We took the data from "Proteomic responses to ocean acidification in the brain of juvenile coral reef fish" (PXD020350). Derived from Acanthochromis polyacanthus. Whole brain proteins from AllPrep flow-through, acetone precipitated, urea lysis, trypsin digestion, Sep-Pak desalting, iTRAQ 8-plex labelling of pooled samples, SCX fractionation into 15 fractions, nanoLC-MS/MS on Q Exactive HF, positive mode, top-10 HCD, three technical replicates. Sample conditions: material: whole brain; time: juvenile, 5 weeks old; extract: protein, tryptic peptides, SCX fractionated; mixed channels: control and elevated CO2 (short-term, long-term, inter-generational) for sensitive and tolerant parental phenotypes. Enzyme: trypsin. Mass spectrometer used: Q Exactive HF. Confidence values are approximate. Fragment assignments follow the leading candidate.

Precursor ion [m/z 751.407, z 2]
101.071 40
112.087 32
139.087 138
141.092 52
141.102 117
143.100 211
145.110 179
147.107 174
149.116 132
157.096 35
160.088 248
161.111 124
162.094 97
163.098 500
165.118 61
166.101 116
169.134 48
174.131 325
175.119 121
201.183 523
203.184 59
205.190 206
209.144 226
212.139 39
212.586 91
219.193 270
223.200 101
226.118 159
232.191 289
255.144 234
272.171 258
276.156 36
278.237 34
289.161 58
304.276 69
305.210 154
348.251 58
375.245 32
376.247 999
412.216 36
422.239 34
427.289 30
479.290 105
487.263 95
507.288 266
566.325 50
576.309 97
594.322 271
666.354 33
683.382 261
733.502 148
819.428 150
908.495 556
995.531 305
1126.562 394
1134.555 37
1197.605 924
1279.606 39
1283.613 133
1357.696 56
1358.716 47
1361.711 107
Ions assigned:
175.119 y1 +R
272.171 y2 +P
487.263 y4 +SQ
683.382 y6 +PV
908.495 y8 +PQ
995.531 y9 +S
1126.562 y10 +M
376.247 b1 +(itraq8)-A
507.288 b2 +M
594.322 b3 +S
819.428 b5 +PQ
255.144 y2-NH3
666.354 y6-NH3
576.309 b3-H2O
348.251 a1
479.290 a2
566.325 a3
412.216 int(QPVS)
422.239 int(PQPV)
101.071 immonium Q
112.087 immonium R-NH3
305.210 tag ion
Matches:
1) (itraq8)-AMSPQPVSQPR	secure
Modifications: an iTRAQ 8-plex tag on the N-terminus; Elemental formula: C57[13C]7H108N19[15N]O19S; Theoretical neutral mass: 1500.8026 Da; Cleavages seen: 7 of 10; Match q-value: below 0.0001; Protein's organism: Acanthochromis polyacanthus; Order not shown by the fragments: P4-Q5, P6-V7, S8-Q9